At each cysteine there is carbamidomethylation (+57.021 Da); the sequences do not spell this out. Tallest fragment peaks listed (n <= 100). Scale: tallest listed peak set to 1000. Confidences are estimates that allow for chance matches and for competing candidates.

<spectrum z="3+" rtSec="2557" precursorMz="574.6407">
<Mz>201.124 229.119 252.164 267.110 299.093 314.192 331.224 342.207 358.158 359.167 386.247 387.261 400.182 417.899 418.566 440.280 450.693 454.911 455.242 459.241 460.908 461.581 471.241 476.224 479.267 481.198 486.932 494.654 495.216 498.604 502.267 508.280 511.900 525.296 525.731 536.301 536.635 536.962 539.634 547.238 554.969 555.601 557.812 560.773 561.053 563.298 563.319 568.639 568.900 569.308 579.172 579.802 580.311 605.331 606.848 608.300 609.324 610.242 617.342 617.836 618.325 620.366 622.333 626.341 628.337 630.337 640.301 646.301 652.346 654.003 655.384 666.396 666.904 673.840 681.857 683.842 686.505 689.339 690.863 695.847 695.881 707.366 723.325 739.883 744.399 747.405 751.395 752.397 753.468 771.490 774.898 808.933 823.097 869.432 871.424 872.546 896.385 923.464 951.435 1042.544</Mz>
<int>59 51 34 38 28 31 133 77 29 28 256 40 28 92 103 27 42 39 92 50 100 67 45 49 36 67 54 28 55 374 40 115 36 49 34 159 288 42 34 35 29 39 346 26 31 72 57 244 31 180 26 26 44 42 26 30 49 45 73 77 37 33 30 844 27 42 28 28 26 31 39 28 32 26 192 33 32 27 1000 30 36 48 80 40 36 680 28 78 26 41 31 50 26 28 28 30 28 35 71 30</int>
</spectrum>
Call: DLLEHVEDVILDRR (99%)
Chemical formula: C74H124N22O25 | Calculated mass: 1720.9108 Da | Explained intensity: 66% | Backbone bonds with an ion: 8 of 13 | Neutral mass: 1720.900 Da
Peak assignments:
690.863 → y11++
626.341 → y10++
747.405 → y12++
498.604 → y12+++
557.812 → y9++
536.635 → y13+++ isotope
386.247 → y6++
568.639 → parent-H2O+++
681.857 → y11-H2O++
536.301 → y13+++
331.224 → y2
508.280 → y8++
460.908 → y11+++
342.207 → b3
617.836 → y10-NH3++
617.342 → y10-H2O++
951.435 → b8
201.124 → a2
495.216 → EHVE internal
229.119 → b2
476.224 → b8++
707.366 → b6
471.241 → b4
580.311 → a5
771.490 → y6
655.384 → y5-NH3
267.110 → EH internal
314.192 → y2-NH3
608.300 → b5
753.468 → y6-H2O

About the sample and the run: The sample material stems from Flavobacterium sp. F52. Recorded for this sample: strain: DSM2064 (UW101); material: whole cells; medium: minimal A medium with xyloglucan. The digest was prepared with trypsin. Note that the instrument was Orbitrap Fusion.